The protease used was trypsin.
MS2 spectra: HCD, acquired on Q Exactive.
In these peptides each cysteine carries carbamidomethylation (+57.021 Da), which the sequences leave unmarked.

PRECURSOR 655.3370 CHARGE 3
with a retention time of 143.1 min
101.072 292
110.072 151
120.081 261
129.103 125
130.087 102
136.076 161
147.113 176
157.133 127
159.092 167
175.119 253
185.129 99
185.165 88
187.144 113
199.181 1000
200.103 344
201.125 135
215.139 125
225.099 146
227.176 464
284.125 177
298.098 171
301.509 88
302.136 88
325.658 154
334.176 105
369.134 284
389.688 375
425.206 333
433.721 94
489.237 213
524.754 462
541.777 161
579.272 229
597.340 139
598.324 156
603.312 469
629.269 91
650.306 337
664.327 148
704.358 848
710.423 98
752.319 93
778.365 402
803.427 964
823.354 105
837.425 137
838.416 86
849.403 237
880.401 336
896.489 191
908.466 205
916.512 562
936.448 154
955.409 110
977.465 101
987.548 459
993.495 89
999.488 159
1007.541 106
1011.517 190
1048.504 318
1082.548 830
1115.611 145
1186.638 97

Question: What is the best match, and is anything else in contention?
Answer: {"CHAPLAQAQAIVTGELER": 0.99}

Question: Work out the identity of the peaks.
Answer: {"Q immonium": 101.072, "H immonium": 110.072, "internal LA-CO": 157.133, "y(1)": 175.119, "internal LA": 185.129, "internal AQ": 200.103, "internal VT": 201.125, "b(2)": 298.098, "b(6)²⁺": 325.658, "b(3)": 369.134, "b(7)²⁺": 389.688, "b(8)²⁺": 425.206, "b(9)²⁺": 489.237, "b(10)²⁺": 524.754, "b(5)": 579.272, "y(5)": 603.312, "b(6)": 650.306, "y(6)": 704.358, "b(7)": 778.365, "y(7)": 803.427, "b(8)": 849.403, "y(8)": 916.512, "b(9)": 977.465, "y(9)": 987.548, "b(10)": 1048.504, "y(10)": 1115.611, "y(11)": 1186.638}
Likely co-fragmented peptide: SHFEQWGTLTDCVVMR [z=3] - b(2) 225.099, b(5) 629.269, y(5) 664.327, y(7) 880.401, y(8) 993.495